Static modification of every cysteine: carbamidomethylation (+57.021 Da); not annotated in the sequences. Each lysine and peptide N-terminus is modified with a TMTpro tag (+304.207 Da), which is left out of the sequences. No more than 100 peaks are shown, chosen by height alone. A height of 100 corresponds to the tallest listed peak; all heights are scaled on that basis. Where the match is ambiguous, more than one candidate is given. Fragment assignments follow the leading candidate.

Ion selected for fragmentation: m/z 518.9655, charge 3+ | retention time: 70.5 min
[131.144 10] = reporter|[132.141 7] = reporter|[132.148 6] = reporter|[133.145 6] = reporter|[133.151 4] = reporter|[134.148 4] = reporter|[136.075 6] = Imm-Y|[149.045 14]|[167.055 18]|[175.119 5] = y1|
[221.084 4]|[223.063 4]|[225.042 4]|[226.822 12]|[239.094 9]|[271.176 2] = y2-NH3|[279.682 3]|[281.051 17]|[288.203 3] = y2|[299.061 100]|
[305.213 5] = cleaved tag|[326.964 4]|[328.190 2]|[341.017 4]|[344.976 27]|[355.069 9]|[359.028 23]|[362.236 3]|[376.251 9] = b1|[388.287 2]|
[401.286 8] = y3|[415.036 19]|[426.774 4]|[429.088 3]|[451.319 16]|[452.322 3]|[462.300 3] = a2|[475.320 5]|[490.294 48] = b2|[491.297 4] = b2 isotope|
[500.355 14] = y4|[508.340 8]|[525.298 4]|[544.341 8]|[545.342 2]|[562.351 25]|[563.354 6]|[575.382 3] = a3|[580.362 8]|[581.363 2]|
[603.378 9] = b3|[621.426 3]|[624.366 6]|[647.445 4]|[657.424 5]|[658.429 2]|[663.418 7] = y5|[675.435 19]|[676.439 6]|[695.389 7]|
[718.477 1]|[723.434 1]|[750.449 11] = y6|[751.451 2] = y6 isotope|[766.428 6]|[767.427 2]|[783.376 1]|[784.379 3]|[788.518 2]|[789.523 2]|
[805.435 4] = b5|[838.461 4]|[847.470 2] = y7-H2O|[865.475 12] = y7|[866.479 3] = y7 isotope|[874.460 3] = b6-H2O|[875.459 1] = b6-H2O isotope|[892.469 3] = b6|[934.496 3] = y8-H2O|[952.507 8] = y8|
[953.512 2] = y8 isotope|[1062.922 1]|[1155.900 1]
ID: ANISDSYVLLR - 0.99
Modifications: only the fixed ones; Molecular formula: C63[13C]7H116N16[15N]2O21; Theoretical neutral mass: 1553.8738 Da; Precursor mass error: +0.6 ppm; Matched intensity: 33%; Cleavages seen: 10 of 10; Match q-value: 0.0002; Order not shown by the fragments: none
Another precursor seems to contribute: GYVVDPLGK, 3+, precursor 519.32. Ions: y1 451.319, y2 508.340, b2 525.298, y3 621.426, b3 624.366, y4 718.477, b4 723.434, b5 838.461

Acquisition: Digest: trypsin. Mass spectrometer: Orbitrap Fusion Lumos.